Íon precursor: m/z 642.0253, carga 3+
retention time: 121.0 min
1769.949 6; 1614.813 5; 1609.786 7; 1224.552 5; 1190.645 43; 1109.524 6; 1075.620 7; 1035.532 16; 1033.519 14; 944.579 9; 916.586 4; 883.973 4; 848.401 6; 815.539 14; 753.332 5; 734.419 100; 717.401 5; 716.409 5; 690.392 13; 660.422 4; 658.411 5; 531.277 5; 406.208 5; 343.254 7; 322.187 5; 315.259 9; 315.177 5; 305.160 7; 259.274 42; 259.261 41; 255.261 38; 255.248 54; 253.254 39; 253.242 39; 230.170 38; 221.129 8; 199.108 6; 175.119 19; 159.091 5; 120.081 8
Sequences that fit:
1. (tmt)-IK(tmt)DEMDPTLTFR [confident, 99%]
Mods: a TMT 6/10/11-plex tag on the N-terminus and a TMT 6/10/11-plex tag on K2
Elemental formula: C80[13C]8H144N18[15N]2O25S
Mass error: -0.0 ppm
Observed mass: 1923.054 Da
Residues the ladder does not order: P7-T10
Fragment annotation: y1 175.119 | y2 322.187 | y6 734.419 | y9 1109.524 | y10 1224.552 | b1 343.254 | b3 815.539 | b4 944.579 | b5 1075.620 | b6 1190.645 | y2-NH3 305.160 | y3-NH3 406.208 | y6-H2O 716.409 | a1 315.259 | a4 916.586 | immonium F 120.081 | intact tag 230.170

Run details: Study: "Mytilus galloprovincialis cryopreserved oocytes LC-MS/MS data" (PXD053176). The sample was taken from Mytilus galloprovincialis. Conditions of this sample: material: oocytes; multiplexed conditions: seawater control, DMSO 1.5 M, ethylene glycol 1.5 M, each cryoprotectant with flash freezing or monitored slow freezing; fraction: 5. Cleaved with trypsin. Instrument used: LTQ Orbitrap Elite.